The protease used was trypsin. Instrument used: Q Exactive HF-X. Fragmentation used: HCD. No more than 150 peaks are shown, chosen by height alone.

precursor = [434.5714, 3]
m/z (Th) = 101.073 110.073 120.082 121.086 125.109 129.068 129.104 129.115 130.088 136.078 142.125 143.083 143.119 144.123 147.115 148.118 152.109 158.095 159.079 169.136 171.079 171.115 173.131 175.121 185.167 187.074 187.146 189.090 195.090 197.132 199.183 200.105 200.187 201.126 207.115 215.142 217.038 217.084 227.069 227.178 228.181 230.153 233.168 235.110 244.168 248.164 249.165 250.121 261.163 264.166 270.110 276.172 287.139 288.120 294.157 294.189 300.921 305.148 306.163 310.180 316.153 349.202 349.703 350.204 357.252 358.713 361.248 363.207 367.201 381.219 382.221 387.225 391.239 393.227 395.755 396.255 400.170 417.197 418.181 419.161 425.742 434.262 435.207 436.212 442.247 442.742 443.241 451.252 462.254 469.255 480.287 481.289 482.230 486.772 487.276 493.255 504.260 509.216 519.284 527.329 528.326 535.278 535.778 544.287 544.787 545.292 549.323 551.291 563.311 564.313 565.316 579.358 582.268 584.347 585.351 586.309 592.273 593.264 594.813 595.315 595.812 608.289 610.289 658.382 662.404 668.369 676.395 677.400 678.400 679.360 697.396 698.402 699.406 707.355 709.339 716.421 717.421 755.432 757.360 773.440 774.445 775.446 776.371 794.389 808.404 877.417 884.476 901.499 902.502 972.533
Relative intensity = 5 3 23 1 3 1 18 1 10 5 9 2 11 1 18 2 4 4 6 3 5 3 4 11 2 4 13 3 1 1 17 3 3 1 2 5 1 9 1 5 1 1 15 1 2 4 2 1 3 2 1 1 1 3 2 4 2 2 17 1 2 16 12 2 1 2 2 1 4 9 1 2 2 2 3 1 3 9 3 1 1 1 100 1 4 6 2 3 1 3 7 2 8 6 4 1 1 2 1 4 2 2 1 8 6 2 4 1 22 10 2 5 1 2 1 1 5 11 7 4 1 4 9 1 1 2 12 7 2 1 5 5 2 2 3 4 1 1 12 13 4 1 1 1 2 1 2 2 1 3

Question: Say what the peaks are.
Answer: 147.115 (y1 +K); 381.219 (y3 +SF); 480.287 (y4 +V); 579.358 (y5 +V); 716.421 (y6 +H); 358.713 (y6 2+); 773.440 (y7 +G); 387.225 (y7 2+); 901.499 (y8 +Q); 451.252 (y8 2+); 972.533 (y9 +A); 486.772 (y9 2+); 544.287 (y10 2+ +D); 594.813 (y11 2+ +T); 215.142 (b2 +LT); 129.104 (y1-H2O); 130.088 (y1-NH3); 276.172 (y2-H2O); 363.207 (y3-H2O); 755.432 (y7-H2O); 884.476 (y8-NH3); 442.247 (y8-H2O 2+); 442.742 (y8-NH3 2+); 535.278 (y10-H2O 2+); 197.132 (b2-H2O); 187.146 (a2); 270.110 (int TDA-H2O); 288.120 (int TDA); 393.227 (int GHVV); 101.073 (immonium Q); 110.073 (immonium H); 120.082 (immonium F); 121.086 (immonium F isotope); 148.118 (y1 isotope); 382.221 (y3 isotope); 443.241 (y8-NH3 2+ isotope); 481.289 (y4 isotope); 487.276 (y9 2+ isotope); 535.778 (y10-H2O 2+ isotope); 544.787 (y10 2+ isotope); 545.292 (y10 2+ 2nd isotope); 595.315 (y11 2+ isotope); 595.812 (y11 2+ 2nd isotope); 717.421 (y6 isotope); 774.445 (y7 isotope); 775.446 (y7 2nd isotope); 902.502 (y8 isotope)

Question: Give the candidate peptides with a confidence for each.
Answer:
1. LTDAQGHVVSFK: very strong

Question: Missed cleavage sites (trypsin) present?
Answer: No, none.

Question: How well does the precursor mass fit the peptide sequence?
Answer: Theoretical m/z = 434.5665, thus error = +11.4 ppm.

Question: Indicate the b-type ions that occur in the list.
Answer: b2.